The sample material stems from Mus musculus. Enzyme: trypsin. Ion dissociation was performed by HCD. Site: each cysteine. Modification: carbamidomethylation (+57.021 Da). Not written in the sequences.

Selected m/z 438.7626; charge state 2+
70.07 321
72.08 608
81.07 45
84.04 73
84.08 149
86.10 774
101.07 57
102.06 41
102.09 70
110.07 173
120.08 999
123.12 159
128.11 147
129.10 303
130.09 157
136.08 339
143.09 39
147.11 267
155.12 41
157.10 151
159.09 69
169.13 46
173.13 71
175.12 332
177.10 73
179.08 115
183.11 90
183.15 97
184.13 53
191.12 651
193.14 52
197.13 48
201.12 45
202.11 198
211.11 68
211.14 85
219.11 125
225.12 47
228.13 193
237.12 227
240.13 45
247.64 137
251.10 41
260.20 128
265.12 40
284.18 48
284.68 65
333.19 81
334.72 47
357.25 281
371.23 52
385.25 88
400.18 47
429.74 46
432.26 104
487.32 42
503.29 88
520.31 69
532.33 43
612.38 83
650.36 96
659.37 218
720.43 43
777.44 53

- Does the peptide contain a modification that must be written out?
  No modification to report.

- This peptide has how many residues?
  The peptide is 8 residues long.

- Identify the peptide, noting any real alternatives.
  1. VGSLYPIK (near certain, 99%)

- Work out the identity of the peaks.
  * 147.11 = y1
* 260.20 = y2
* 357.25 = y3
* 520.31 = y4
* 720.43 = y6
* 777.44 = y7
* 157.10 = b2
* 130.09 = y1-NH3
* 129.10 = a2
* 70.07 = Imm-P
* 72.08 = Imm-V
* 84.08 = Imm-K-NH3
* 86.10 = Imm-L/I
* 136.08 = Imm-Y
Another precursor seems to contribute: LNFAVASR, 2+, precursor 439.25. Ions: y1 175.12, b2 228.13, y3 333.19, y4 432.26, y5 503.29, y6 650.36